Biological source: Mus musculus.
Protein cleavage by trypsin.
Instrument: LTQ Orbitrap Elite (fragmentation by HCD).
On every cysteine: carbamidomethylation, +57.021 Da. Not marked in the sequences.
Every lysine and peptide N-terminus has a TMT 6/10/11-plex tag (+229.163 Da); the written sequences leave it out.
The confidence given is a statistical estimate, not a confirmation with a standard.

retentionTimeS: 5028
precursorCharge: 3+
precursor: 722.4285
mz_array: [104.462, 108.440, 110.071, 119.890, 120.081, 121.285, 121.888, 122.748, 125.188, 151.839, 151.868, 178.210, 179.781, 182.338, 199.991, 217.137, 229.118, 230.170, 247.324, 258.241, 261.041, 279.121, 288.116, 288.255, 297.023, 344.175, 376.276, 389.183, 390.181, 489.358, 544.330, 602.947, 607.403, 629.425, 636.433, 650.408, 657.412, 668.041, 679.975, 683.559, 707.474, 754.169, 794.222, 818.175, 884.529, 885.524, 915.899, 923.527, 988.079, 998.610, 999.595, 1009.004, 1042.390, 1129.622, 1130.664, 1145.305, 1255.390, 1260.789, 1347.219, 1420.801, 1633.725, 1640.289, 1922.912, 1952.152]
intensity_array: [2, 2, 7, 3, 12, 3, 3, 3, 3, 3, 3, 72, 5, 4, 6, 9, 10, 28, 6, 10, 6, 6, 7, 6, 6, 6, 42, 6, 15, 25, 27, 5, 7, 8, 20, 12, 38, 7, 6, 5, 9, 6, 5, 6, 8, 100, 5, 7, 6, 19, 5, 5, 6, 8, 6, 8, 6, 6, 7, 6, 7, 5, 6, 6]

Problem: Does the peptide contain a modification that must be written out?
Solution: No.

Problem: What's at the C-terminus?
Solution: It is lysine (K).

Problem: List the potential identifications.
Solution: ISNLIDIMITDAFLK (secure, 99%)

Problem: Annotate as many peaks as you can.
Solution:
120.081: immonium F
229.118: internal ID
230.170: whole tag
376.276: y1
489.358: y2
544.330: b3
636.433: y3
657.412: b4
707.474: y4
885.524: b6
923.527: y6
998.610: b7

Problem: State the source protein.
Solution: Deoxynucleoside triphosphate triphosphohydrolase SAMHD1 (Samhd1, Q60710), residues 421 to 435.

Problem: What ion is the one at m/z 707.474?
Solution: m/z 707.474 = y4; the last 4 residues (AFLK), charge 1+.